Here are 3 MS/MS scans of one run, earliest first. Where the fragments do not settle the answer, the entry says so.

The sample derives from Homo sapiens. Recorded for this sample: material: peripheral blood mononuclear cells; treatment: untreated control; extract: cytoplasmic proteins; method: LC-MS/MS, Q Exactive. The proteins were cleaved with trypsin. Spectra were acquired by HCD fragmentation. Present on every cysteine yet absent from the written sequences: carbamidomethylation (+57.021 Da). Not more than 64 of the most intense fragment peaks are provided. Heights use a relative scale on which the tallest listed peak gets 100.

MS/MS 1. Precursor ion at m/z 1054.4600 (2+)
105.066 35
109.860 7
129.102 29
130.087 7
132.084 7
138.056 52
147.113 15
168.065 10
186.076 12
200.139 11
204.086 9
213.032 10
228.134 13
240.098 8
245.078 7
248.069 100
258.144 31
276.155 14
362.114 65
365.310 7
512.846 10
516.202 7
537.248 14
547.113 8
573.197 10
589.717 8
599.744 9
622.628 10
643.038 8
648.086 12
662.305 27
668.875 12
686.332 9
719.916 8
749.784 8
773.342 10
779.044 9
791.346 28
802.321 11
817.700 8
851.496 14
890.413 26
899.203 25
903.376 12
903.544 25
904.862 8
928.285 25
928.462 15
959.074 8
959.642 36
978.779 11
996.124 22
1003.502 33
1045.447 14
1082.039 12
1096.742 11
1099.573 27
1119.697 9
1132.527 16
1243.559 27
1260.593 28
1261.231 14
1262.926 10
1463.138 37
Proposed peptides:
1) SCNLDEQ[+0.9840]QELVERDDEK (fair)
2) SCNLDEQQELVERDDEK picked at isotope +1 (speculative)
The extra dalton could be deamidation or an isotope peak.
Marked peaks (top candidate): 248.07: b2 | 362.11: b3 | 1003.50: y8 | 258.14: y2-H2O | 129.10: y1-H2O | 1260.59: y10 | 791.35: y6 | 662.31: y5 | 1243.56: y10-NH3 | 890.41: y7 | 1132.53: y9 | 147.11: y1 | 1045.45: prec-H2O^2+ | 276.16: y2 | 228.13: internal NL | 200.14: internal NL-CO | 573.20: b5-NH3 | 773.34: y6-H2O | 686.33: y11-H2O^2+ | 516.20: internal ERDD | 130.09: y1-NH3

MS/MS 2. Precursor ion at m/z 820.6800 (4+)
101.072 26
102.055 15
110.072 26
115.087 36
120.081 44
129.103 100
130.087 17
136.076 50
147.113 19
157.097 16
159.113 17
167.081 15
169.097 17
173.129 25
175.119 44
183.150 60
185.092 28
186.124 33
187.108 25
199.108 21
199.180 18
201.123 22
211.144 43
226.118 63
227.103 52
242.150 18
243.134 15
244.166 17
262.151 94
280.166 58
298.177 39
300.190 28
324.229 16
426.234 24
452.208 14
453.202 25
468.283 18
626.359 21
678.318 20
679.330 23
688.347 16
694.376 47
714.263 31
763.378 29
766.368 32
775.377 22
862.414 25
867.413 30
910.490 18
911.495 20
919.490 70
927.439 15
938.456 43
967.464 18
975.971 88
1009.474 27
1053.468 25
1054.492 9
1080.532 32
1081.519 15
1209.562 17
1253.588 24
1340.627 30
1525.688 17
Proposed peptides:
1) KLPEPEPQPLSLPSLQNASSLDATSSSKDSR (good)
Molecular formula: C139H231N39O52
Theoretical neutral mass: 3278.6630 Da
Cleavages seen: 16 of 30
Marked peaks: 262.15: y2 | 975.97: y19^2+ | 919.49: b8 | 280.17: internal PLS-H2O | 694.38: b6 | 175.12: y1 | 938.46: y9 | 298.18: internal PLS | 766.37: y7 | 1340.63: y13 | 867.41: y8 | 101.07: immonium Q | 1053.47: y10 | 426.23: internal QPLS | 1253.59: y12 | 679.33: y6 | 967.46: y19-NH3^2+ | 468.28: b4 | 169.10: y4^3+ | 1525.69: y15 | 927.44: y18^2+ | 102.06: immonium E

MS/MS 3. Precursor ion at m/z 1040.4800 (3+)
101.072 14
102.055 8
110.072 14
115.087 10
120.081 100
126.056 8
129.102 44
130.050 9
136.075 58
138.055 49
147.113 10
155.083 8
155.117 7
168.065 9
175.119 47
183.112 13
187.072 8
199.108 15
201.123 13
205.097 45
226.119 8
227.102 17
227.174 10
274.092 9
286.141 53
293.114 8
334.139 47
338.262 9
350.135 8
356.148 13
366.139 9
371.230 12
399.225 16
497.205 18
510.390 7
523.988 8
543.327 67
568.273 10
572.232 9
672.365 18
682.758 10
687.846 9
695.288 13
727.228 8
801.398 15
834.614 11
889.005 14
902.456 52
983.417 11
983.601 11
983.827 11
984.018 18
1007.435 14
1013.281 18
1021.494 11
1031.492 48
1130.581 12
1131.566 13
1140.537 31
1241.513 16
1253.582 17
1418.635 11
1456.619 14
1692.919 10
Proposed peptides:
1) FGEYVEDFRFQPEEN[+0.9840]TVETEEPLSAR (fair)
2) FGEYVEDFRFQPEENTVETEEPLSAR picked at isotope +1 (speculative)
The extra dalton could be deamidation or an isotope peak.
Marked peaks (top candidate): 120.08: immonium F | 543.33: y5 | 136.08: immonium Y | 902.46: y8 | 1031.49: y9 | 175.12: y1 | 334.14: b3 | 205.10: b2 | 1140.54: y19^2+ | 497.21: b4 | 672.37: y6 | 227.10: internal PE | 1253.58: y21-H2O^2+ | 199.11: internal PE-CO | 801.40: y7 | 101.07: immonium Q | 201.12: internal TV | 183.11: internal TV-H2O | 1130.58: y10 | 1418.64: b11 | 187.07: internal GE | 102.06: immonium E | 226.12: internal QP | 293.11: internal EY | 350.14: internal GEY